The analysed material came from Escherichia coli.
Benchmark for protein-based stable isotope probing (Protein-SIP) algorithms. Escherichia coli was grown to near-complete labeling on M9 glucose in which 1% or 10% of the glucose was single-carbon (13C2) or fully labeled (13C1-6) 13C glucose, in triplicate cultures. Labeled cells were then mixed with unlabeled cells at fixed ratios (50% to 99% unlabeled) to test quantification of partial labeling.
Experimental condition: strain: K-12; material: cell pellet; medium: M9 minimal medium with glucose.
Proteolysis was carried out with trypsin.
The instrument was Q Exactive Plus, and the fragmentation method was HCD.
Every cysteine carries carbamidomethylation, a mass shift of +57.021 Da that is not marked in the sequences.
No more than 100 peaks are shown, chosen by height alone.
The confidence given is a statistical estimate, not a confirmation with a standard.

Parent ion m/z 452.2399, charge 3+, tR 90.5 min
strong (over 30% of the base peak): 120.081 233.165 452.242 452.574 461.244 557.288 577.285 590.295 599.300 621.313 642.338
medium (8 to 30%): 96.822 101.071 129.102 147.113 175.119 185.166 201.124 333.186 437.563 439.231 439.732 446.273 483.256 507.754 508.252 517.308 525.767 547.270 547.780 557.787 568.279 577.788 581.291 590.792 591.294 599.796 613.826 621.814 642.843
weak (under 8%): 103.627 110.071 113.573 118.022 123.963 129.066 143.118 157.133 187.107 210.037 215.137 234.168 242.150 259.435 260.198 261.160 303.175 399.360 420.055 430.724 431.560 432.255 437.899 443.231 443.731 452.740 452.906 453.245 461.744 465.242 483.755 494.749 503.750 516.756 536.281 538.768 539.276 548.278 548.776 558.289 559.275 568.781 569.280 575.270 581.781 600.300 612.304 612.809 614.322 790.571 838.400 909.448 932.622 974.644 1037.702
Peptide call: AGIVEFAQALSAR + a sodium ion in place of a proton (+21.982 Da) (site open) (highly likely)
Protein: Bifunctional purine biosynthesis protein PurH (purH, Q8X611) | Species: Escherichia coli
Annotated peaks: 175.12 -> y1, 333.19 -> y3, 446.27 -> y4, 517.31 -> y5, 507.75 -> y9^2, 557.29 -> y10^2, 613.83 -> y11^2, 642.34 -> y12^2, 129.07 -> b2, 242.15 -> b3, 838.40 -> b8, 909.45 -> b9, 101.07 -> a2, 452.24 -> p^3, 120.08 -> imm. F, 452.57 -> p^3+i, 452.91 -> p^3+2i, 453.25 -> p^3+3i, 508.25 -> y9^2+i, 557.79 -> y10^2+i, 558.29 -> y10^2+2i, 614.32 -> y11^2+i, 642.84 -> y12^2+i